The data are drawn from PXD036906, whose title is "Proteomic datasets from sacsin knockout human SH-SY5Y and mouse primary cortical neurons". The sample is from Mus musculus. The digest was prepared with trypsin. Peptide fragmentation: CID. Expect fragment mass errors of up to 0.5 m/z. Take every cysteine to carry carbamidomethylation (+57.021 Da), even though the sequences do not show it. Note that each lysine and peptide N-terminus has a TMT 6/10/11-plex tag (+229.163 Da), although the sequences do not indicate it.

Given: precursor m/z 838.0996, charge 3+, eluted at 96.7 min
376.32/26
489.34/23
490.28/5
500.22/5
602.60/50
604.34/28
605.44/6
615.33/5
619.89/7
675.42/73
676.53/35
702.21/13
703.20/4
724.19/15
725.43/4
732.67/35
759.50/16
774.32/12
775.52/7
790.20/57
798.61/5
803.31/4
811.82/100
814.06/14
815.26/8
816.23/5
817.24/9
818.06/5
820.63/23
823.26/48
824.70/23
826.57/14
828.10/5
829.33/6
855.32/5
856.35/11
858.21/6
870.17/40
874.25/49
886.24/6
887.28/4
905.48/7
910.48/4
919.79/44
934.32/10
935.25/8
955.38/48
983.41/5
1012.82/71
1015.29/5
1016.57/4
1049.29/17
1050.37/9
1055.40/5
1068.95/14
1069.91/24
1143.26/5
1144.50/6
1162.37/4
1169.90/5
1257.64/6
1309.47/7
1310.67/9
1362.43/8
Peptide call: VQPAVMQSWLQEALSDSTHR [highly likely, 90%]
Precursor mass error: +1.1 ppm
Intensity explained: 8%
Cleavages seen: 8 of 19
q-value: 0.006
Protein match: Conserved oligomeric Golgi complex subunit 2 (Cog2, Q921L5)
Species: Mus musculus
Precursor neutral mass: 2511.277 Da
Assignments:
y4 500.22
y5 615.33
y6 702.21
y9 1015.29
y14++ 829.33
b6 855.32
b7 983.41
b12++ 814.06
b19++ 1169.90
y14-H2O++ 820.63
y6 13C 703.20